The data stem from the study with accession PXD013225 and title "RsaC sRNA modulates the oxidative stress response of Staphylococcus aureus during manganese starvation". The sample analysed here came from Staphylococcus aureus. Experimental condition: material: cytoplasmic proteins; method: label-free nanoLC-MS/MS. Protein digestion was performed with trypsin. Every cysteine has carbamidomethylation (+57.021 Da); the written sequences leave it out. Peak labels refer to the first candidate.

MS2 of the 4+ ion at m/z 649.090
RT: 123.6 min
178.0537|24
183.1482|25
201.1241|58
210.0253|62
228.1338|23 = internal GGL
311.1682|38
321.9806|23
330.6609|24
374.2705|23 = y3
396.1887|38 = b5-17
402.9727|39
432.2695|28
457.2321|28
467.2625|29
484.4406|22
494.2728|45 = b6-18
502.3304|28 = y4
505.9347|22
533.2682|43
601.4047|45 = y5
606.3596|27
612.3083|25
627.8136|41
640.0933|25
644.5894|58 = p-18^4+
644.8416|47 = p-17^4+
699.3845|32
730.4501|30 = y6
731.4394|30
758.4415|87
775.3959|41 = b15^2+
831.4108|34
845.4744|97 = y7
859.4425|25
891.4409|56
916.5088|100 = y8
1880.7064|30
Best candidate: QGGLGVIHKNMGVEEQADEVQKVK
Match probability: 0.90
PTMs: none
Molecular formula: C110H185N33O37S
Bond coverage: 7 of 23
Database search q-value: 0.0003
Protein match: Inosine-5'-monophosphate dehydrogenase (guaB, P65169)
Position in protein: 66-89
Protein's organism: Staphylococcus aureus